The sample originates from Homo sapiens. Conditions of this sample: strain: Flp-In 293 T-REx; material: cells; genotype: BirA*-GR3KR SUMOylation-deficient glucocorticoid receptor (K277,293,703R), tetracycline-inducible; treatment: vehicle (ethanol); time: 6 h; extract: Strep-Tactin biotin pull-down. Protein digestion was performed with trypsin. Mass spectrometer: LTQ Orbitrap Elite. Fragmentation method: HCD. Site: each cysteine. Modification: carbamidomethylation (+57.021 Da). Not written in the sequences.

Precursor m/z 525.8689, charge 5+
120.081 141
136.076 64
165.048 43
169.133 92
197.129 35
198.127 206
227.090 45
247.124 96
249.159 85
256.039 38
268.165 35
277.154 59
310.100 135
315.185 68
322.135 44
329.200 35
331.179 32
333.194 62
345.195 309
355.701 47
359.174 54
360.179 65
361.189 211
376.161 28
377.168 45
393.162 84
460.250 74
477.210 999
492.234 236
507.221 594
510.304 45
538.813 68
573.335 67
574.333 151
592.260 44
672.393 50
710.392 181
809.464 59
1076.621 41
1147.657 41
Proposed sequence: IYAEDPSNNFMPVAGPLVHLSTPR
Chance of being right: 0.90
Could also be: n/a
Modified residues: none
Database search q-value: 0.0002
Order taken from the database: I1-Y2, A3-D5, P6-M11, P12-V13, P16-L17, S21-R24
Fragment ions:
120.081 141 Imm-F
136.076 64 Imm-Y
165.048 43 ?
169.133 92 ?
197.129 35 ?
198.127 206 ?
227.090 45 ?
247.124 96 ?
249.159 85 a2
256.039 38 ?
268.165 35 int PVA
277.154 59 b2
310.100 135 ?
315.185 68 ?
322.135 44 ?
329.200 35 ?
331.179 32 ?
333.194 62 ?
345.195 309 ?
355.701 47 y6^2
359.174 54 ?
360.179 65 ?
361.189 211 ?
376.161 28 int NNF
377.168 45 ?
393.162 84 int NFM
460.250 74 y4
477.210 999 ?
492.234 236 ?
507.221 594 ?
510.304 45 y9^2
538.813 68 y10^2
573.335 67 y5
574.333 151 y11^2
592.260 44 b5
672.393 50 y13^2
710.392 181 y6
809.464 59 y7
1076.621 41 y10
1147.657 41 y11